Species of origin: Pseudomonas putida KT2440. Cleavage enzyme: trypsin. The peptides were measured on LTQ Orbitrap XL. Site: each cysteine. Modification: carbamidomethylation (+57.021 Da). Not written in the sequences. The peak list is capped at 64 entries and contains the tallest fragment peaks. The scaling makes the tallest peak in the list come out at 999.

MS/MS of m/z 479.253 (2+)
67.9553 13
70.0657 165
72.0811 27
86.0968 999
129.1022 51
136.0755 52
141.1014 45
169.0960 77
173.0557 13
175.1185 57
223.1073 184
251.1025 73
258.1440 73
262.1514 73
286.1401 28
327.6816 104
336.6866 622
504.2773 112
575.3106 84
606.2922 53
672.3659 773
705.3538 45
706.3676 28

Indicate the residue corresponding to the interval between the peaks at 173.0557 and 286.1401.
Delta = 113.0844; match: leucine or isoleucine (L/I) (residue mass 113.0841).

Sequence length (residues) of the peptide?
9 residues long.

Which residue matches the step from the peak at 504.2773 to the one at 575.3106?
Spacing 71.0333 -> alanine (A), residue mass 71.0371.

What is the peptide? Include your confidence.
DGIPATVER
Estimated confidence: almost certain

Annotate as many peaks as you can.
imm(P) at 70.0657; imm(V) at 72.0811; imm(L/I) at 86.0968; int PA-CO at 141.1014; int PA at 169.0960; b2 at 173.0557; y1 at 175.1185; a3 at 258.1440; b3 at 286.1401; y6-H2O²⁺ at 327.6816; y6²⁺ at 336.6866; y4 at 504.2773; y5 at 575.3106; y6 at 672.3659

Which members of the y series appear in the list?
y1, y4, y5 and y6.

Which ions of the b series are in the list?
b2 and b3.